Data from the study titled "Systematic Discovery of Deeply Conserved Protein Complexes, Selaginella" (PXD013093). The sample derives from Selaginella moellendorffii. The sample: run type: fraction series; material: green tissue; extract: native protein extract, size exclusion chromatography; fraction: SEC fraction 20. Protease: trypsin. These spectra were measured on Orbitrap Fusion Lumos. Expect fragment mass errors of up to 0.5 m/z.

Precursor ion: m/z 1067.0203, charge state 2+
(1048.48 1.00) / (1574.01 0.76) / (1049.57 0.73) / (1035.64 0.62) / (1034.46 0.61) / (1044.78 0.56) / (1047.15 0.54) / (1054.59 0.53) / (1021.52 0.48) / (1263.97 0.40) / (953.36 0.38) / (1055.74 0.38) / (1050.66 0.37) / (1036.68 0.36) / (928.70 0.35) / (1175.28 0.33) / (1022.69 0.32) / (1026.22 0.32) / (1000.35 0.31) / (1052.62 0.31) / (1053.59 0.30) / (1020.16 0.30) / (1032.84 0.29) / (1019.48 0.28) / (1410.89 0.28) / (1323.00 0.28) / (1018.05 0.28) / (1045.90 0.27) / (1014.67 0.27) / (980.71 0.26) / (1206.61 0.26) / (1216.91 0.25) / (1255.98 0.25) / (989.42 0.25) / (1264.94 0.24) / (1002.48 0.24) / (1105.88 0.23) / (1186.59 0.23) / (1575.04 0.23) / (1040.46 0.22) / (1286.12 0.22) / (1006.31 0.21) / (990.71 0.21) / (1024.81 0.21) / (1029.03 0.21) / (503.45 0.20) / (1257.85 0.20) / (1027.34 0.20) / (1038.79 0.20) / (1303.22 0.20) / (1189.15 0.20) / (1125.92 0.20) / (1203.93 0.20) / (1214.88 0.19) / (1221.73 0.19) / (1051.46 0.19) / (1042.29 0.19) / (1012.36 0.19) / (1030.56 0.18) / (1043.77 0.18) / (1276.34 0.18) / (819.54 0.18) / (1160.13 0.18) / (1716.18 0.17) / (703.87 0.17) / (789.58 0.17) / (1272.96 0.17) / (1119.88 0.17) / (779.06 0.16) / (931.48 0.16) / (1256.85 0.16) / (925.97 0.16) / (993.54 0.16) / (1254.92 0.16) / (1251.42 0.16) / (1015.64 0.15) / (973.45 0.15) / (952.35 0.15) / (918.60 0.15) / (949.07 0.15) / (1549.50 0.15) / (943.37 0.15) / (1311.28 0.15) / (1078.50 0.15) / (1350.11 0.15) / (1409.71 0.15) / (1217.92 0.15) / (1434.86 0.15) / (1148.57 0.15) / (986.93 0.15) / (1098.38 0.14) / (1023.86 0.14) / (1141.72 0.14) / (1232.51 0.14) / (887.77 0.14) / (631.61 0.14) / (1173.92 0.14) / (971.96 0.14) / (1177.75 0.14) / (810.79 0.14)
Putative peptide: IVFTVYM(ox)GSENSSAQTLNR
Conf.: very likely
Other contenders: none found
Formula: C91H145N25O32S
Calculated mass: 2132.0208 Da
Precursor error: +2.4 ppm
Intensity explained: 15%
Bond coverage: 11 of 18
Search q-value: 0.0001
Fragment ions: y4 (503.45) | y5 (631.61) | y7 (789.58) | y16 2+ (887.77) | y9 (990.71) | b9 (1014.67) | b9 isotope (1015.64) | y10 (1119.88) | y11 (1206.61) | b11 (1257.85) | y12 (1263.97) | y12 isotope (1264.94) | y13 (1410.89) | y14 (1574.01) | y14 isotope (1575.04)